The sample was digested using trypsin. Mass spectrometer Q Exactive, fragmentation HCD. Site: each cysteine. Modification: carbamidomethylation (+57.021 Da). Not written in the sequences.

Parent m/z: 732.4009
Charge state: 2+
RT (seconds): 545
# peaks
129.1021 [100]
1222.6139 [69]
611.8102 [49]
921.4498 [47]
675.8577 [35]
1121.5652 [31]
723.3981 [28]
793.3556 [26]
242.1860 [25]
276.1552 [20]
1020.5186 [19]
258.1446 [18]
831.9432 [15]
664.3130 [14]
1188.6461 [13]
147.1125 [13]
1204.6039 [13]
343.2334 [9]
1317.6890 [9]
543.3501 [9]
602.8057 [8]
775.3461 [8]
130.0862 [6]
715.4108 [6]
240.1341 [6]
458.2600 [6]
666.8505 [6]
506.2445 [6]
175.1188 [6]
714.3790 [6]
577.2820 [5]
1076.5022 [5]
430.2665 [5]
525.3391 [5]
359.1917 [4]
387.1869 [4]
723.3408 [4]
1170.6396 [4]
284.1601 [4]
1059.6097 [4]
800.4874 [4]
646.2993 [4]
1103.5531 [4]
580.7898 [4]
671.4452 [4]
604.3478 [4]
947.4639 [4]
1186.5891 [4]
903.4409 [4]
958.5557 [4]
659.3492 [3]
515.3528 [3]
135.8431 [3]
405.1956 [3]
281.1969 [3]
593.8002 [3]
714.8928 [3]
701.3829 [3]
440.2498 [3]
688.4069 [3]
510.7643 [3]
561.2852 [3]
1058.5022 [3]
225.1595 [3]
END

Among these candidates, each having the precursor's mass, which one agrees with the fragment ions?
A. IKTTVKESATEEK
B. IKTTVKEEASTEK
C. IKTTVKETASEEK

Option A.

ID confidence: almost certain, 99%
Assigned peaks: y1-H2O (129.1021), y11 (1222.6139), y11++ (611.8102), y8 (921.4498), y12++ (675.8577), y10 (1121.5652), p-H2O++ (723.3981), y7 (793.3556), b2 (242.1860), y2 (276.1552), y9 (1020.5186), y2-H2O (258.1446), y6 (664.3130), b11 (1188.6461), y1 (147.1125), y11-H2O (1204.6039), b3 (343.2334), b12 (1317.6890), b5 (543.3501), y11-H2O++ (602.8057), y7-H2O (775.3461), y1-NH3 (130.0862), internal-TVKE (458.2600), y12-H2O++ (666.8505), y4 (506.2445), y5 (577.2820), internal-KTTV (430.2665), b5-H2O (525.3391), y3-H2O (387.1869), b11-H2O (1170.6396), b10 (1059.6097), b7 (800.4874), y6-H2O (646.2993), y10-H2O (1103.5531), b6 (671.4452), y8-H2O (903.4409), b9 (958.5557), b12++ (659.3492), a5 (515.3528), y3 (405.1956), y9++ (510.7643), y10++ (561.2852), b2-NH3 (225.1595)